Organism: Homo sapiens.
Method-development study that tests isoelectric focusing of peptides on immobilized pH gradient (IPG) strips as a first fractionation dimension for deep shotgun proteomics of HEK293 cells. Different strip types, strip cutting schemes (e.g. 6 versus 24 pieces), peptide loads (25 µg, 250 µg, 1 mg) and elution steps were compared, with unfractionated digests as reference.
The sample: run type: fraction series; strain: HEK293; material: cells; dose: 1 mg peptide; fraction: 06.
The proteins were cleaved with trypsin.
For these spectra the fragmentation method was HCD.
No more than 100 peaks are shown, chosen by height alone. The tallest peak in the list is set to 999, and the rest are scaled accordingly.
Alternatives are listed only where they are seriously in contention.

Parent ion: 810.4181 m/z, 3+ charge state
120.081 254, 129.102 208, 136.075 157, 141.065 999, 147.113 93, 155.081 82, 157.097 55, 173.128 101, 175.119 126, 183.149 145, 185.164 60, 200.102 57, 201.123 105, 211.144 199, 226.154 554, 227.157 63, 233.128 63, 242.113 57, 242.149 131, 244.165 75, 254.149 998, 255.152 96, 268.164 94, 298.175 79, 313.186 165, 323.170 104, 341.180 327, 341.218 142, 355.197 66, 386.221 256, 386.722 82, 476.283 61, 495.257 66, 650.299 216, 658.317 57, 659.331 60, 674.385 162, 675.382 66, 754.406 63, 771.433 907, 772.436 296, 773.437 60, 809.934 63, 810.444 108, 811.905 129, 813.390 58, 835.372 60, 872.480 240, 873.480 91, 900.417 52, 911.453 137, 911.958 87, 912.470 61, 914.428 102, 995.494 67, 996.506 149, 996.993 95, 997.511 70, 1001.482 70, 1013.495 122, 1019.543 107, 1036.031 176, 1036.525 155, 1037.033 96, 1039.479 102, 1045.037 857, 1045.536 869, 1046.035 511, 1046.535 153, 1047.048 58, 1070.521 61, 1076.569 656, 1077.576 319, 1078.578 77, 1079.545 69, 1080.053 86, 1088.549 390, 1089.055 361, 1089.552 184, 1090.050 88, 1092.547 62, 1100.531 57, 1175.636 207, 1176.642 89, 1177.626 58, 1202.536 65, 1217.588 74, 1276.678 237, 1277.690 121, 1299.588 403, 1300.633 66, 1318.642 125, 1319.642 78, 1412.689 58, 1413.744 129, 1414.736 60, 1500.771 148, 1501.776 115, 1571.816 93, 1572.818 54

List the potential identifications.
(+43.01)-PISPGLSYASHTVGFTPPTSLTR, probability 0.99

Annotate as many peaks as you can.
141.065	b1
254.149	b2
771.433	y7
1045.536	y20^2 M+1
1045.037	y20^2
1076.569	y10
226.154	a2
1046.035	y20^2 M+2
1088.549	y21^2
1089.055	y21^2 M+1
341.180	b3
1077.576	y10 M+1
772.436	y7 M+1
386.221	y7^2
120.081	immonium F
872.480	y8
1276.678	y12
129.102	internal-VG-CO
1175.636	y11
1089.552	y21^2 M+2
1036.031	y20-H2O^2
313.186	a3
674.385	y6
136.075	immonium Y
1036.525	y20-H2O^2 M+1
1046.535	y20^2 M+3
996.506	y19^2
1500.771	y14
911.453	y17^2
1413.744	y13
175.119	y1
1277.690	y12 M+1
1501.776	y14 M+1
1019.543	y9
201.123	internal-IS
323.170	b3-H2O
173.128	internal-IS-CO
255.152	b2 M+1
1037.033	y20-H2O^2 M+2
268.164	internal-PGL
1571.816	y15
873.480	y8 M+1
1176.642	y11 M+1
1090.050	y21^2 M+3
911.958	y17^2 M+1
1080.053	y21-H2O^2 M+1
386.722	y7^2 M+1
155.081	internal-PG
298.175	internal-ISP
1078.578	y10 M+2
1079.545	y21-H2O^2
675.382	y6 M+1
495.257	b5
355.197	internal-ISPG
754.406	y7-NH3
227.157	a2 M+1
476.283	y4
1414.736	y13 M+1
773.437	y7 M+2
242.113	internal-SPG
157.097	internal-VG
1572.818	y15 M+1